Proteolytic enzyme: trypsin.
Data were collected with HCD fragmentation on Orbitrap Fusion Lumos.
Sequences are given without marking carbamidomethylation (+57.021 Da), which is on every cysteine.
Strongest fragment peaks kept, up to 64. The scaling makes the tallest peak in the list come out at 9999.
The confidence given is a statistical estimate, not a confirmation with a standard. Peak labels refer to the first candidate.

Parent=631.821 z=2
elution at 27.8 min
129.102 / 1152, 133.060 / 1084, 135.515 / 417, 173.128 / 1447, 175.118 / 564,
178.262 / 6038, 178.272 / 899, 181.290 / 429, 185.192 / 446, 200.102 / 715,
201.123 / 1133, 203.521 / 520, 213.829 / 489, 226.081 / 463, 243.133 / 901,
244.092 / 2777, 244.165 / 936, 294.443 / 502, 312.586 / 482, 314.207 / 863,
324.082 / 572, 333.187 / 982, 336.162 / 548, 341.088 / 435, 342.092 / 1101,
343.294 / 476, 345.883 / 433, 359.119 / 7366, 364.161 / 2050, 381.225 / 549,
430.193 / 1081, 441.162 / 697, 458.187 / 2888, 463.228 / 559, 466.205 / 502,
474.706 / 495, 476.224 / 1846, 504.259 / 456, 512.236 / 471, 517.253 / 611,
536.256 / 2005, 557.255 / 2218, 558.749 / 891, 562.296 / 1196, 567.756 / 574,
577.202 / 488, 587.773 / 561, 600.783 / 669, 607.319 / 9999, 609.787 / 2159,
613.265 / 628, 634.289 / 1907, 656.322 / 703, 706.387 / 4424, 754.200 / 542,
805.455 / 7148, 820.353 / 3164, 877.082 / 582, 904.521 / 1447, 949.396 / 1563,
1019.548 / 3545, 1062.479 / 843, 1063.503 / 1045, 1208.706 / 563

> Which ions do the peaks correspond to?
244.165 y2, 381.225 y3, 607.319 y5, 706.387 y6, 805.455 y7, 904.521 y8, 1019.548 y9, 244.092 b2, 359.119 b3, 458.187 b4, 557.255 b5, 656.322 b6, 129.102 y1-H2O, 226.081 b2-H2O, 342.092 b3-NH3, 441.162 b4-NH3, 430.193 a4, 364.161 internal PEH, 463.228 internal VPEH

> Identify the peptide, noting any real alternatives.
DQDVVVPEHPK [near certain]
Another precursor seems to contribute: SLLEGEGSSGGGGR/2 at m/z 631.80, with 175.118 y1, 201.123 b2, 314.207 b3, 634.289 y8, 820.353 y10, 949.396 y11, 1062.479 y12